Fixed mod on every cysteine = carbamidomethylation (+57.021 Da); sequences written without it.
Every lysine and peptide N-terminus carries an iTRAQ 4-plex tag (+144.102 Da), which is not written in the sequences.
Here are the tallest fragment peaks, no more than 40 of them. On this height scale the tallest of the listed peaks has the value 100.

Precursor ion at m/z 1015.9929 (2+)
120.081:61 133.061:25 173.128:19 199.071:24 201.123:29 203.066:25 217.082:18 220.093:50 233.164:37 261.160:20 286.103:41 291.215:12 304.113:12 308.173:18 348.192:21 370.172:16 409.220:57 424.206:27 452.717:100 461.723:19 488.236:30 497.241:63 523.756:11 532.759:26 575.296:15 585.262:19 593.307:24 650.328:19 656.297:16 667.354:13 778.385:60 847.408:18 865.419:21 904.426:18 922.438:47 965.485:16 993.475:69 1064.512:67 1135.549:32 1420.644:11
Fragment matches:
| m/z | ion |
|---|---|
| 993.475 | b9 |
| 1064.512 | b10 |
| 120.081 | F immonium |
| 778.385 | b6 |
| 409.220 | b2 |
| 220.093 | y2 |
| 922.438 | b8 |
| 286.103 | SES-H2O internal |
| 233.164 | LF-CO internal |
| 1135.549 | b11 |
| 201.123 | SL internal |
| 133.061 | y1 |
| 203.066 | y2-NH3 |
| 199.071 | SE-H2O internal |
| 593.307 | b4 |
| 865.419 | b7 |
| 348.192 | SLF internal |
| 261.160 | LF internal |
| 650.328 | b5 |
| 173.128 | SL-CO internal |
| 904.426 | b8-H2O |
| 308.173 | b1 |
| 217.082 | SE internal |
| 847.408 | b7-H2O |
| 370.172 | PSGQ internal |
| 965.485 | a9 |
| 575.296 | b4-H2O |
| 304.113 | SES internal |
| 1420.644 | b14-H2O |
Top candidate: YTPSGQSGAAASESLFISN [very high]
Modifications: only the fixed ones; Chemical formula: C85[13C]3H135N22[15N]O32; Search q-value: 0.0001; From protein: Fructose-bisphosphate aldolase A (Aldoa, P05064); Position in protein: 343-361; Neutral mass: 2029.971 Da; Specificity: one end was not made by the enzyme

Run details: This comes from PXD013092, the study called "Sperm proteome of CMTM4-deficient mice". Species: Mus musculus. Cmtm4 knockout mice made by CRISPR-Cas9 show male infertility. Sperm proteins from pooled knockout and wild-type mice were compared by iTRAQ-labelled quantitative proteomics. The sample: material: sperm; itraq mix: Cmtm4 knockout and wild type. Digestion protease: trypsin. The mass spectrometer used for acquisition was Q Exactive.